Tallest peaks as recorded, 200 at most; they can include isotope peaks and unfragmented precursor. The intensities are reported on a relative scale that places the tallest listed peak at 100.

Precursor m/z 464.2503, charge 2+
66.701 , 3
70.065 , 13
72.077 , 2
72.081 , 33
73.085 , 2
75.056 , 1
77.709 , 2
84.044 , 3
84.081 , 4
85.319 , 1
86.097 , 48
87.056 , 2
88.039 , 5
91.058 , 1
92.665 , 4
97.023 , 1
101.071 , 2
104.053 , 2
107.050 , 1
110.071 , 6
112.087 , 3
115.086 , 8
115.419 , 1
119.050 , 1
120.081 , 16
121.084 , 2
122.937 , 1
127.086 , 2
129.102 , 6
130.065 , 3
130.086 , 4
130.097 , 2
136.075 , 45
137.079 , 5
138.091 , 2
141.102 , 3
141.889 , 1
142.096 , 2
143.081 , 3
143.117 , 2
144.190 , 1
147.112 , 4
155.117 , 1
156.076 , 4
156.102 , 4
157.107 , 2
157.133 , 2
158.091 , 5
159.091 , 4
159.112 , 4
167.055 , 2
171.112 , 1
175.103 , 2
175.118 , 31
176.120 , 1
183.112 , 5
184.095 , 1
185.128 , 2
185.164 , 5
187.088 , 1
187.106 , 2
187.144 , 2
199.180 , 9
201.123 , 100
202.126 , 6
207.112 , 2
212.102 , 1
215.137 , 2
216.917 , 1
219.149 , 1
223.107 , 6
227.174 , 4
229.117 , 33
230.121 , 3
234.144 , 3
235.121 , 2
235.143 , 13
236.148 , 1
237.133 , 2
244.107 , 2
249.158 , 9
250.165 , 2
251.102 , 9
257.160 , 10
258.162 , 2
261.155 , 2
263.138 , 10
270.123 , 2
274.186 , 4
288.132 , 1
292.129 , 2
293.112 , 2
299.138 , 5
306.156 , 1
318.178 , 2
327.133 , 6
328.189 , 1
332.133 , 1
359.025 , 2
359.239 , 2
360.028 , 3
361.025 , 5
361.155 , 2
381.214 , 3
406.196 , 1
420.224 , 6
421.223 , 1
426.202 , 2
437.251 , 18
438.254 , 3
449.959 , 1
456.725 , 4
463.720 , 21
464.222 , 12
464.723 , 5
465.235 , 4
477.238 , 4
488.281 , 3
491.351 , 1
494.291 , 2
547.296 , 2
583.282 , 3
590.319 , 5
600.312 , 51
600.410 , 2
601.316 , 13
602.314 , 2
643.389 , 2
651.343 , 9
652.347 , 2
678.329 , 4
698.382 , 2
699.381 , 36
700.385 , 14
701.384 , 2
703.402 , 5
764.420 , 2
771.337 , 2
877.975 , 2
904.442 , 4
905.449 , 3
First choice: DLVYYVR
Reliability: confident, 98%
Other contenders: none close
Modifications: none
Molecular formula: C44H66N10O12
Precursor error: -0.1 ppm
Share of listed intensity explained: 61%
Backbone bonds with an ion: 5 of 6
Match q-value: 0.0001
Source protein: IgGFc-binding protein (FCGBP, Q9Y6R7)
Measured neutral mass: 926.486 Da
Order taken from the database: D1-L2
Peak labels:
175.12 y1
274.19 y2
437.25 y3
600.31 y4
699.38 y5
229.12 b2
328.19 b3
157.11 y1-H2O
158.09 y1-NH3
257.16 y2-NH3
420.22 y3-NH3
583.28 y4-NH3
88.04 a1
201.12 a2
235.14 int. VY-CO
263.14 int. VY
299.14 int. YY-CO
327.13 int. YY
426.20 int. VYY
72.08 imm V
86.10 imm L/I
112.09 imm R-NH3
136.08 imm Y
73.09 imm V isotope
137.08 imm Y isotope
176.12 y1 isotope
202.13 a2 isotope
230.12 b2 isotope
236.15 int. VY-CO isotope
258.16 y2-NH3 isotope
438.25 y3 isotope
601.32 y4 isotope
602.31 y4 2nd isotope
700.39 y5 isotope
701.38 y5 2nd isotope

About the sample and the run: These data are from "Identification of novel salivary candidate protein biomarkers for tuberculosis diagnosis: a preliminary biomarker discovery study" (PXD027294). The biological source of the sample is Homo sapiens. Recorded for this sample: material: saliva. The digesting enzyme was trypsin. The spectra come from Q Exactive, and fragmentation was by HCD.